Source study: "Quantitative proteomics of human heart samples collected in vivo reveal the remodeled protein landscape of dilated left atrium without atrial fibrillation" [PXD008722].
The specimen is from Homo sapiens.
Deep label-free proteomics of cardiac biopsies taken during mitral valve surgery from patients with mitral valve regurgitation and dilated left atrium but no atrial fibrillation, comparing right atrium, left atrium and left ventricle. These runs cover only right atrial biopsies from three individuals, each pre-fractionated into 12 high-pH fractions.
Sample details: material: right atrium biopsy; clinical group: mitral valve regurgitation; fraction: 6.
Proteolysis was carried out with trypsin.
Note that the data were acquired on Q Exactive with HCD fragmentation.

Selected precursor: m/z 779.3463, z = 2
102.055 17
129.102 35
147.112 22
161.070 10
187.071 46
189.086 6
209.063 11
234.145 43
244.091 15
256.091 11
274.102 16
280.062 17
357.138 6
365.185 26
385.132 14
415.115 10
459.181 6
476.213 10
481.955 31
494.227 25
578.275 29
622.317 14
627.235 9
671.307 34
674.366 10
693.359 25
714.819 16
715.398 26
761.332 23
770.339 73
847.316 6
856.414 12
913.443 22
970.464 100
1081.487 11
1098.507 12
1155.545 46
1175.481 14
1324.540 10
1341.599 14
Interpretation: ESGEGQGGYAKEMSK (0.99)
PTMs: none; Calculated mass: 1556.6777 Da; Share of listed intensity explained: 82%; Backbone bonds with an ion: 13 of 14; Source protein: NAD(P) transhydrogenase, mitochondrial (NNT, Q13423); Residues: 280-294
Labelled peaks: 102.055 = a1, 129.102 = y1-H2O, 147.112 = y1, 187.071 = int GE, 189.086 = a2, 234.145 = y2, 244.091 = int GEG, 256.091 = b3-H2O, 274.102 = b3, 365.185 = y3, 385.132 = b4-H2O, 476.213 = y4-H2O, 494.227 = y4, 578.275 = y11++, 622.317 = y5, 627.235 = b7-H2O, 671.307 = y13++, 693.359 = y6, 714.819 = y14++, 770.339 = precursor-H2O++, 847.316 = b9-H2O, 856.414 = y7, 913.443 = y8, 970.464 = y9, 1081.487 = y10-NH3, 1155.545 = y11, 1175.481 = b12-H2O, 1324.540 = b13, 1341.599 = y13